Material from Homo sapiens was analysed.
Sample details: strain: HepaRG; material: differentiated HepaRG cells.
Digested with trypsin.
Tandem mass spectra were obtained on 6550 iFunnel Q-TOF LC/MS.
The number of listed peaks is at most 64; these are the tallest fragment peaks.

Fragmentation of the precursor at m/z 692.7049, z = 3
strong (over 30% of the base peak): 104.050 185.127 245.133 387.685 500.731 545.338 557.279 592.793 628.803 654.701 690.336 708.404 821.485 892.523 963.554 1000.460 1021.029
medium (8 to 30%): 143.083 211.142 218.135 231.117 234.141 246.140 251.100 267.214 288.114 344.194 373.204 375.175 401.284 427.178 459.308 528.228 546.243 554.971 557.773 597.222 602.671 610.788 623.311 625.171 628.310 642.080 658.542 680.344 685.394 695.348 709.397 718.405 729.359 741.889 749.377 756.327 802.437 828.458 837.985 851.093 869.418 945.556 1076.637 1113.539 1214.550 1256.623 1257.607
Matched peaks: 104.050 = imm. M; 245.133 = b(2); 344.194 = b(3); 401.284 = y(3); 545.338 = y(5); 623.311 = b(6)-H2O; 708.404 = y(6); 709.397 = y(14)-H2O++; 802.437 = y(16)++; 821.485 = y(7); 892.523 = y(8); 945.556 = y(9)-H2O; 963.554 = y(9); 1000.460 = b(10); 1076.637 = y(10); 1113.539 = b(11)
Peptide call: MLVEPAC[Carbamidomethyl]GAALAAIYSGLLR
Reliability: 0.99
Modifications: carbamidomethylation on C7
Precursor error: +1.0 ppm
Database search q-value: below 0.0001
Protein: Serine dehydratase-like (SDSL, Q96GA7)
Protein's organism: Homo sapiens
Precursor neutral mass: 2075.093 Da
Order not fixed by the main ion series: M1-L2, P5-A10, S16-G17, L18-R20